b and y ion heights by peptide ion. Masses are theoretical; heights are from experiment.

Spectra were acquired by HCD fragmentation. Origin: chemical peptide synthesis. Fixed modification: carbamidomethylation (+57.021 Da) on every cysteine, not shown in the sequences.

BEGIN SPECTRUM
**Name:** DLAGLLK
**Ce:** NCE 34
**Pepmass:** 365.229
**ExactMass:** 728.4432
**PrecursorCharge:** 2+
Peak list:
1) m/z: 147.113; Int: 58.0 "y1"
2) m/z: 229.118; Int: 34.8 "b2"
3) m/z: 260.197; Int: 76.0 "y2"
4) m/z: 300.155; Int: 2.1 "b3"
5) m/z: 357.177; Int: 2.8 "b4"
6) m/z: 373.281; Int: 10.1 "y3"
7) m/z: 430.302; Int: 39.1 "y4"
8) m/z: 501.340; Int: 100.0 "y5"
9) m/z: 614.424; Int: 1.7 "y6"
END SPECTRUM

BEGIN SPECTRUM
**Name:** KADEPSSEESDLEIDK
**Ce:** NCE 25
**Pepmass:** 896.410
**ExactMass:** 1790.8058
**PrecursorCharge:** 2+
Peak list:
1) m/z: 147.113; Int: 26.0 "y1"
2) m/z: 200.139; Int: 13.1 "b2"
3) m/z: 262.140; Int: 54.2 "y2"
4) m/z: 315.166; Int: 36.5 "b3"
5) m/z: 375.224; Int: 42.5 "y3"
6) m/z: 444.209; Int: 72.8 "b4"
7) m/z: 504.266; Int: 19.0 "y4"
8) m/z: 541.262; Int: 4.8 "b5"
9) m/z: 588.239; Int: 12.5 "b11²⁺"
10) m/z: 617.350; Int: 43.2 "y5"
11) m/z: 628.294; Int: 6.6 "b6"
12) m/z: 644.781; Int: 11.5 "b12²⁺"
13) m/z: 674.809; Int: 19.0 "y12²⁺"
14) m/z: 709.302; Int: 17.3 "b13²⁺"
15) m/z: 715.326; Int: 6.4 "b7"
16) m/z: 739.331; Int: 5.2 "y13²⁺"
17) m/z: 819.409; Int: 15.9 "y7"
18) m/z: 823.357; Int: 3.7 "b15²⁺"
19) m/z: 832.363; Int: 6.4 "y15²⁺"
20) m/z: 844.368; Int: 12.9 "b8"
21) m/z: 948.452; Int: 12.2 "y8"
22) m/z: 973.411; Int: 12.2 "b9"
23) m/z: 1060.443; Int: 4.4 "b10"
24) m/z: 1077.495; Int: 8.3 "y9"
25) m/z: 1164.527; Int: 7.0 "y10"
26) m/z: 1175.470; Int: 45.4 "b11"
27) m/z: 1251.559; Int: 12.4 "y11"
28) m/z: 1288.554; Int: 14.0 "b12"
29) m/z: 1348.611; Int: 100.0 "y12"
30) m/z: 1417.597; Int: 36.4 "b13"
31) m/z: 1477.654; Int: 12.7 "y13"
32) m/z: 1530.681; Int: 21.4 "b14"
33) m/z: 1592.681; Int: 13.9 "y14"
34) m/z: 1645.708; Int: 17.3 "b15"
35) m/z: 1663.718; Int: 12.9 "y15"
END SPECTRUM

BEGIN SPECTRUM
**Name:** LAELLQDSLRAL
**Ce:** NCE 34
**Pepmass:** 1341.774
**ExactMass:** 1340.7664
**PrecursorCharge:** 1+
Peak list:
1) m/z: 185.128; Int: 9.5 "b2"
2) m/z: 203.139; Int: 0.9 "y2"
3) m/z: 314.171; Int: 33.1 "b3"
4) m/z: 359.240; Int: 7.2 "y3"
5) m/z: 427.255; Int: 27.0 "b4"
6) m/z: 472.324; Int: 8.6 "y4"
7) m/z: 540.339; Int: 9.7 "b5"
8) m/z: 559.356; Int: 100.0 "y5"
9) m/z: 668.398; Int: 5.0 "b6"
10) m/z: 674.383; Int: 8.9 "y6"
11) m/z: 783.425; Int: 4.3 "b7"
12) m/z: 802.442; Int: 4.3 "y7"
13) m/z: 870.457; Int: 4.0 "b8"
14) m/z: 915.526; Int: 6.9 "y8"
15) m/z: 983.541; Int: 2.0 "b9"
16) m/z: 1028.610; Int: 27.4 "y9"
17) m/z: 1139.642; Int: 20.4 "b10"
18) m/z: 1157.652; Int: 5.1 "y10"
19) m/z: 1210.679; Int: 7.5 "b11"
20) m/z: 1228.690; Int: 52.1 "y11"
END SPECTRUM

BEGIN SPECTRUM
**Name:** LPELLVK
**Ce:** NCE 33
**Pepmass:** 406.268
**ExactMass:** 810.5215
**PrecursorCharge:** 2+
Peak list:
1) m/z: 147.113; Int: 12.2 "y1"
2) m/z: 211.144; Int: 2.9 "b2"
3) m/z: 246.181; Int: 7.0 "y2"
4) m/z: 340.187; Int: 20.9 "b3"
5) m/z: 349.726; Int: 100.0 "y6²⁺"
6) m/z: 359.265; Int: 6.4 "y3"
7) m/z: 453.271; Int: 22.2 "b4"
8) m/z: 472.349; Int: 12.3 "y4"
9) m/z: 566.355; Int: 1.0 "b5"
10) m/z: 601.392; Int: 17.8 "y5"
11) m/z: 698.445; Int: 44.6 "y6"
END SPECTRUM

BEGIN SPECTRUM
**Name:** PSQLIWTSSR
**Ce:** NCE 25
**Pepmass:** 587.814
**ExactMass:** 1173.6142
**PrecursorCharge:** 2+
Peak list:
1) m/z: 175.119; Int: 7.6 "y1"
2) m/z: 185.092; Int: 22.2 "b2"
3) m/z: 262.151; Int: 3.3 "y2"
4) m/z: 313.151; Int: 37.0 "b3"
5) m/z: 349.183; Int: 12.2 "y3"
6) m/z: 426.235; Int: 61.5 "b4"
7) m/z: 450.231; Int: 27.6 "y4"
8) m/z: 495.772; Int: 11.8 "y8²⁺"
9) m/z: 539.319; Int: 40.6 "b5"
10) m/z: 636.310; Int: 100.0 "y5"
11) m/z: 725.398; Int: 11.0 "b6"
12) m/z: 749.394; Int: 64.0 "y6"
13) m/z: 862.478; Int: 33.0 "y7"
14) m/z: 990.537; Int: 22.6 "y8"
15) m/z: 1077.569; Int: 20.9 "y9"
END SPECTRUM

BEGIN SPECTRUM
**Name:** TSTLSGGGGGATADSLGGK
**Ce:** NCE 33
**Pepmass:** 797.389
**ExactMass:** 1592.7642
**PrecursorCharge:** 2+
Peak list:
1) m/z: 147.113; Int: 7.9 "y1"
2) m/z: 189.087; Int: 17.9 "b2"
3) m/z: 204.134; Int: 11.8 "y2"
4) m/z: 261.156; Int: 53.5 "y3"
5) m/z: 290.135; Int: 23.1 "b3"
6) m/z: 374.240; Int: 12.1 "y4"
7) m/z: 403.219; Int: 7.7 "b4"
8) m/z: 461.272; Int: 42.4 "y5"
9) m/z: 490.251; Int: 7.7 "b5"
10) m/z: 576.299; Int: 26.0 "y6"
11) m/z: 647.336; Int: 24.9 "y7"
12) m/z: 748.384; Int: 30.1 "y8"
13) m/z: 819.421; Int: 12.1 "y9"
14) m/z: 876.442; Int: 21.3 "y10"
15) m/z: 933.464; Int: 23.5 "y11"
16) m/z: 990.485; Int: 36.5 "y12"
17) m/z: 1047.506; Int: 40.8 "y13"
18) m/z: 1104.528; Int: 75.8 "y14"
19) m/z: 1191.560; Int: 100.0 "y15"
20) m/z: 1304.644; Int: 10.2 "y16"
END SPECTRUM

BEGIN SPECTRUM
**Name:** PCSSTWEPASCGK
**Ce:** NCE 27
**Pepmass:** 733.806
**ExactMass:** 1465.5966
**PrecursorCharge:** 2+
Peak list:
1) m/z: 147.113; Int: 21.4 "y1"
2) m/z: 204.134; Int: 9.0 "y2"
3) m/z: 258.091; Int: 56.2 "b2"
4) m/z: 345.123; Int: 16.3 "b3"
5) m/z: 364.165; Int: 12.8 "y3"
6) m/z: 432.155; Int: 13.7 "b4"
7) m/z: 451.197; Int: 13.6 "y4"
8) m/z: 619.287; Int: 100.0 "y6"
9) m/z: 748.329; Int: 33.1 "y7"
10) m/z: 848.324; Int: 23.6 "b7"
11) m/z: 934.409; Int: 24.9 "y8"
12) m/z: 1035.456; Int: 17.2 "y9"
13) m/z: 1122.488; Int: 18.2 "y10"
14) m/z: 1209.521; Int: 55.0 "y11"
15) m/z: 1369.551; Int: 15.1 "y12"
END SPECTRUM

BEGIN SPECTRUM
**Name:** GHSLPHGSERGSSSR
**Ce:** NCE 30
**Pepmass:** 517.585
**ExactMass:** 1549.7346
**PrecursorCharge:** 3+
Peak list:
1) m/z: 195.088; Int: 35.7 "b2"
2) m/z: 282.120; Int: 11.3 "b3"
3) m/z: 395.204; Int: 2.2 "b4"
4) m/z: 461.720; Int: 1.4 "y9²⁺"
5) m/z: 530.250; Int: 1.8 "y10²⁺"
6) m/z: 578.776; Int: 71.9 "y11²⁺"
7) m/z: 635.318; Int: 33.9 "y12²⁺"
8) m/z: 678.834; Int: 100.0 "y13²⁺"
END SPECTRUM

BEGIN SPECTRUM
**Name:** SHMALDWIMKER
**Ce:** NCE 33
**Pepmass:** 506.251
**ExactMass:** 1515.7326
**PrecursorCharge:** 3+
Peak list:
1) m/z: 175.119; Int: 18.6 "y1"
2) m/z: 216.632; Int: 0.9 "y3²⁺"
3) m/z: 225.098; Int: 66.2 "b2"
4) m/z: 282.152; Int: 9.2 "y4²⁺"
5) m/z: 304.162; Int: 9.4 "y2"
6) m/z: 328.147; Int: 0.6 "b6²⁺"
7) m/z: 338.694; Int: 5.8 "y5²⁺"
8) m/z: 356.139; Int: 18.5 "b3"
9) m/z: 421.187; Int: 1.6 "b7²⁺"
10) m/z: 427.176; Int: 11.2 "b4"
11) m/z: 431.734; Int: 19.6 "y6²⁺"
12) m/z: 432.257; Int: 29.8 "y3"
13) m/z: 489.247; Int: 9.4 "y7²⁺"
14) m/z: 540.260; Int: 7.3 "b5"
15) m/z: 545.789; Int: 11.8 "y8²⁺"
16) m/z: 563.297; Int: 100.0 "y4"
17) m/z: 581.308; Int: 17.2 "y9²⁺"
18) m/z: 646.828; Int: 27.8 "y10²⁺"
19) m/z: 655.287; Int: 34.9 "b6"
20) m/z: 671.818; Int: 0.4 "b11²⁺"
21) m/z: 676.381; Int: 29.4 "y5"
22) m/z: 715.358; Int: 0.6 "y11²⁺"
23) m/z: 841.366; Int: 15.6 "b7"
24) m/z: 862.460; Int: 11.7 "y6"
25) m/z: 954.450; Int: 2.1 "b8"
26) m/z: 977.487; Int: 12.7 "y7"
27) m/z: 1085.491; Int: 0.3 "b9"
28) m/z: 1090.571; Int: 4.1 "y8"
29) m/z: 1161.609; Int: 1.6 "y9"
END SPECTRUM